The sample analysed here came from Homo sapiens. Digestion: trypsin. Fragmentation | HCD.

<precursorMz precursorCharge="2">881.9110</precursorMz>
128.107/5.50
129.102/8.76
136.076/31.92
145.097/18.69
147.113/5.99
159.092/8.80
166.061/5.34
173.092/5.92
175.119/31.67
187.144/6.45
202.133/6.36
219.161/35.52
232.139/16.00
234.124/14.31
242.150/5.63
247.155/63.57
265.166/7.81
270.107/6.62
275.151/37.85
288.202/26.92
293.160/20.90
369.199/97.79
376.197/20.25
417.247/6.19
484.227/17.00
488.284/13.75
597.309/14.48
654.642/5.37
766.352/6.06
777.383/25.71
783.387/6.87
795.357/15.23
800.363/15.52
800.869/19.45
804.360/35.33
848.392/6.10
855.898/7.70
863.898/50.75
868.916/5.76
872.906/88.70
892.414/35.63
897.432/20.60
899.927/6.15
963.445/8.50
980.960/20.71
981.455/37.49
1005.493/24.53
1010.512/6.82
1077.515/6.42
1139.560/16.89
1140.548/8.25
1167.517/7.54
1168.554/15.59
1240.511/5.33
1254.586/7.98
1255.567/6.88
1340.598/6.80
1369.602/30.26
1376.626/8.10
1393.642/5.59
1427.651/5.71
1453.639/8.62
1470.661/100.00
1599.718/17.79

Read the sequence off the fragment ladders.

Neutral mass 1761.807 Da (precursor m/z 881.9110, 2+).

Reading the y ions from the C-terminus, with water plus a proton (19.018) as the start:
y1 175.119: +156.101 = R
y2 232.139: +57.020 = G
y3 369.199: +137.060 = H
y4 484.227: +115.028 = D
y5 597.309: +113.082 = L/I
y6 783.387: +186.078 = W
y7 897.432: +114.045 = N
y8 1010.512: +113.080 = L/I
y9 1139.560: +129.048 = E
y10 1254.586: +115.026 = D
y11 1369.602: +115.016 = D
y12 1470.661: +101.059 = T
Last y -> MH+ (whole peptide): 292.15 = an unresolved gap

Partial sequence: <gap 292.15>TDDELNWLDHGR. Any L could be I.

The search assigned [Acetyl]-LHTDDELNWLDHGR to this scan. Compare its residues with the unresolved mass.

292.15 Da is [Acetyl]-LH, whose residues add up to 292.154.
Calculated mass 1761.807 Da; observed 1761.807 Da.

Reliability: secure
Fragment assignments: 128.107 a1; 159.092 Imm-W; 175.119 y1; 232.139 y2; 265.166 a2; 275.151 b2-H2O; 293.160 b2; 369.199 y3; 376.197 b3-H2O; 484.227 y4; 597.309 y5; 766.352 b12++; 783.387 y6; 795.357 y13-H2O++; 804.360 y13++; 872.906 prec-H2O++; 897.432 y7; 1010.512 y8; 1139.560 y9; 1254.586 y10; 1369.602 y11; 1453.639 y12-NH3; 1470.661 y12